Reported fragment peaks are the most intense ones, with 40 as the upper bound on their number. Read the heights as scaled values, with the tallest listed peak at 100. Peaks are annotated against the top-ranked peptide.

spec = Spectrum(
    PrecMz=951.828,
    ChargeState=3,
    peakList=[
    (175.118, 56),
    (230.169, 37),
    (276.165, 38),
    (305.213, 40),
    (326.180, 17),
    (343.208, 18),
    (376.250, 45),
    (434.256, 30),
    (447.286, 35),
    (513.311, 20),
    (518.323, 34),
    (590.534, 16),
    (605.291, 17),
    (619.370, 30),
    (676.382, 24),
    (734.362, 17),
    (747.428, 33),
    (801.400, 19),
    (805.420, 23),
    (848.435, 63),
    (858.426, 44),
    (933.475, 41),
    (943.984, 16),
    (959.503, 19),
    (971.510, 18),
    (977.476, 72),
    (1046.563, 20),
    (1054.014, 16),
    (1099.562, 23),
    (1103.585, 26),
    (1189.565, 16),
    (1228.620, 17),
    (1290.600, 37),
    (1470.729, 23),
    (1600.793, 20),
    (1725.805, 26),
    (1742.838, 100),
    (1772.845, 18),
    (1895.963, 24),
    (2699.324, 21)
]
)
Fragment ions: 175.118 (y1) | 343.208 (y3) | 848.435 (y7) | 977.476 (y8) | 1189.565 (y10) | 1290.600 (y11) | 1054.014 (y16^2) | 376.250 (b1) | 447.286 (b2) | 518.323 (b3) | 619.370 (b4) | 747.428 (b5) | 959.503 (b7) | 326.180 (y3-NH3) | 734.362 (y6-NH3) | 305.213 (cleaved tag)
Peptide candidates:
  [+304.2071]-AAATQPDGK[+304.2071]DTPDEPW[+3.9949]AFPAR: 85%
PTMs: a TMTpro tag on the N-terminus, a TMTpro tag on K9 and oxidation to kynurenine on W16 | Molecular formula: C114[13C]14H195N29[15N]4O40 | Calculated mass: 2852.4590 Da | Matched intensity: 45% | Cleavages seen: 12 of 20 | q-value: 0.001 | From protein: Staphylococcal nuclease domain-containing protein 1 (Snd1, Q78PY7) | Measured neutral mass: 2852.462 Da | Order not fixed by the main ion series: P6-D7, G8-D10, P12-D13, P15-F18, P19-A20

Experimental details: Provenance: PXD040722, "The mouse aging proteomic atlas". Material from Mus musculus was analysed. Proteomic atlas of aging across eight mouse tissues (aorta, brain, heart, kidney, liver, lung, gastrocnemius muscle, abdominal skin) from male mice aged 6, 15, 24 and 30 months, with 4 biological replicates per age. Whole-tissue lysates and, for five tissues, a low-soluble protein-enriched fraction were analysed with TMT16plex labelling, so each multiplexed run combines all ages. Recorded for this sample: strain: C57BL/6J; genotype: wild type; mixed in run: ages 6, 15, 24 and 30 months. The digest was prepared with trypsin. Mass spectrometer: Orbitrap Fusion Lumos.